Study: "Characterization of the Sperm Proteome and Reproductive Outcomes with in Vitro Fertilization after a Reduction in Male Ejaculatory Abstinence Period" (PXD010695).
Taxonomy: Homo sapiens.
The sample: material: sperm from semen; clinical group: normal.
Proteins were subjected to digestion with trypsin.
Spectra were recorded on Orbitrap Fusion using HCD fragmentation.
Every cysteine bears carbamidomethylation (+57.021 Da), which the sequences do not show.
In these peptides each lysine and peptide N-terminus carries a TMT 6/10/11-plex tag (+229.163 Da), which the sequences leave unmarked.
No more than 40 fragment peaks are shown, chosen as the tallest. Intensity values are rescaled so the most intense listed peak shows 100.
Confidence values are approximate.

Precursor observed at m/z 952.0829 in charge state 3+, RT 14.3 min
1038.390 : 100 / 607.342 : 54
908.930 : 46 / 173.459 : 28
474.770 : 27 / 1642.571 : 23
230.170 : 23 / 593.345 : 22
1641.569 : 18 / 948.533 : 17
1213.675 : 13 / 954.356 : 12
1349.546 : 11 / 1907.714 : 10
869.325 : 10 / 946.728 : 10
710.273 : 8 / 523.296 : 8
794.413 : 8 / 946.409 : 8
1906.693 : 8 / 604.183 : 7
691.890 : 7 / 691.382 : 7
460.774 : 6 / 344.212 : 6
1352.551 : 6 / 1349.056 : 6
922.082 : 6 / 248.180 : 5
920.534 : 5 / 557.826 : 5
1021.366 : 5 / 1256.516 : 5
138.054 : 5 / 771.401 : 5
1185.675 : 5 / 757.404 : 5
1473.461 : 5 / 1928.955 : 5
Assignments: y5 at 710.273, y8 at 1038.390, y13 at 1641.569, b1 at 344.212, b4 at 948.533, b4++ at 474.770, b5++ at 523.296, b7 at 1213.675, b7++ at 607.342, b9++ at 691.382, b10++ at 771.401, b12++ at 908.930, y8-NH3 at 1021.366, a4 at 920.534, a7 at 1185.675, precursor-NH3+++ at 946.409, PACCD internal at 604.183, cleaved tag at 230.170, b9++ M+1 at 691.890, y13 M+1 at 1642.571
Assignment: NSCKPPAPACCDPCASCQCR
Confidence: 90%
Alternatives: -
Formula: C106[13C]8H186N34[15N]2O37S6
Calculated mass: 2853.2313 Da
Error: -1.5 ppm
Intensity explained: 69%
Cleavages seen: 8 of 19
Protein match: Agouti-signaling protein (ASIP, P42127)
Species: Homo sapiens
Order not shown by the fragments: S2-K4, P6-A7, P8-A9, C11-D12, P13-A15, S16-R20